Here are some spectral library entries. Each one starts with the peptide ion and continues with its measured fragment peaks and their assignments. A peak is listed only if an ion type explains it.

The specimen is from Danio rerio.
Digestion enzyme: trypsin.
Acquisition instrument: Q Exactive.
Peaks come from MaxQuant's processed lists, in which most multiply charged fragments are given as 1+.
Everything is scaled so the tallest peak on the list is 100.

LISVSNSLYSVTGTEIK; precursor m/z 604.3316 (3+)
102.055 | 6.8 [imm E]
129.102 | 9.8 [y1-H2O]
130.086 | 7.7 [y1-NH3]
136.076 | 100.0 [imm Y]
147.113 | 14.8 [y1]
159.113 | 35.9 [internal SV-CO]
173.129 | 4.0 [internal IS-CO]
187.108 | 15.7 [internal SV]
199.180 | 89.6 [a2]
201.123 | 7.0 [internal IS]
202.082 | 7.6 [internal SN]
223.108 | 40.6 [internal YS-CO]
227.175 | 31.6 [b2]
233.092 | 4.5 [internal YS-H2O]
251.102 | 13.6 [internal YS]
260.196 | 14.5 [y2]
271.103 | 5.5 [internal SNS-H2O]
274.138 | 4.0 [internal SVS]
289.114 | 11.3 [internal SNS]
296.196 | 8.9 [b3-H2O]
314.206 | 5.8 [b3]
315.677 | 5.2 [y6-H2O^2]
371.229 | 5.1 [y3-H2O]
389.165 | 10.4 [internal TGTE]
490.286 | 5.2 [y4]
547.309 | 39.1 [y5]
648.356 | 91.9 [y6]
683.365 | 19.9 [b7-H2O]
701.381 | 9.2 [b7]
747.423 | 29.3 [y7]
834.457 | 64.7 [y8]
979.504 | 4.9 [y9-H2O]
997.520 | 54.8 [y9]
Confidence: near certain

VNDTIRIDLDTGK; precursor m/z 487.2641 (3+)
129.102 | 41.9 [y1-H2O]
130.086 | 21.3 [y1-NH3]
147.113 | 39.2 [y1]
186.124 | 16.1 [a2]
187.108 | 5.7 [y2-NH3]
197.092 | 8.6 [b2-NH3]
204.134 | 31.2 [y2]
214.118 | 8.5 [b2]
230.077 | 5.9 [internal ND]
305.182 | 56.6 [y3]
420.208 | 6.5 [y4]
459.255 | 2.7 [y8^2]
533.293 | 8.6 [y5]
614.833 | 2.4 [y11-H2O^2]
671.854 | 4.0 [y12-H2O^2]
1030.581 | 10.9 [y9]
1131.632 | 22.1 [y10]
1246.663 | 51.0 [y11]
1343.681 | 46.0 [y12-NH3]
1360.705 | 100.0 [y12]
Confidence: near certain

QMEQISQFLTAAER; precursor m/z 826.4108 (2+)
101.071 | 18.0 [a1]
102.055 | 18.9 [imm E]
120.081 | 44.5 [imm F]
175.119 | 26.9 [y1]
232.111 | 12.8 [a2]
242.096 | 9.9 [b2-H2O]
243.078 | 10.7 [b2-NH3]
260.106 | 12.9 [b2]
371.138 | 10.6 [b3-H2O]
372.124 | 10.9 [b3-NH3]
389.150 | 15.9 [b3]
446.234 | 9.1 [y4]
499.198 | 12.6 [b4-H2O]
500.179 | 12.6 [b4-NH3]
547.282 | 16.3 [y5]
660.370 | 19.4 [y6]
807.432 | 19.5 [y7]
935.483 | 18.8 [y8]
1022.524 | 100.0 [y9]
1135.606 | 32.4 [y10]
1263.673 | 22.0 [y11]
1392.717 | 28.6 [y12]
Confidence: near certain

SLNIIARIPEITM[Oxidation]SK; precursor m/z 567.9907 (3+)
102.056 | 4.0 [imm E]
129.102 | 11.0 [y1-H2O]
130.086 | 5.6 [y1-NH3]
147.113 | 16.0 [y1]
173.128 | 100.0 [a2]
183.112 | 7.6 [b2-H2O]
199.108 | 2.8 [internal PE-CO]
200.139 | 27.0 [internal LN-CO]
201.123 | 50.7 [b2]
215.139 | 6.3 [internal IT]
227.103 | 4.4 [internal PE]
228.134 | 13.5 [internal LN]
234.145 | 9.9 [y2]
243.133 | 9.3 [internal EI]
315.165 | 16.9 [b3]
317.181 | 4.0 [y3-CH4SO]
381.177 | 3.5 [y3]
411.208 | 3.7 [y7^2]
482.228 | 7.5 [y4]
595.311 | 2.8 [y5]
724.351 | 3.1 [y6]
757.405 | 5.8 [y7-CH4SO]
821.401 | 6.4 [y7]
1097.637 | 11.7 [y10-CH4SO]
1161.629 | 28.3 [y10]
1210.715 | 31.5 [y11-CH4SO]
1274.712 | 66.8 [y11]
1323.795 | 6.6 [y12-CH4SO]
1387.796 | 14.6 [y12]
1437.838 | 33.5 [y13-CH4SO]
1501.840 | 51.5 [y13]
Confidence: near certain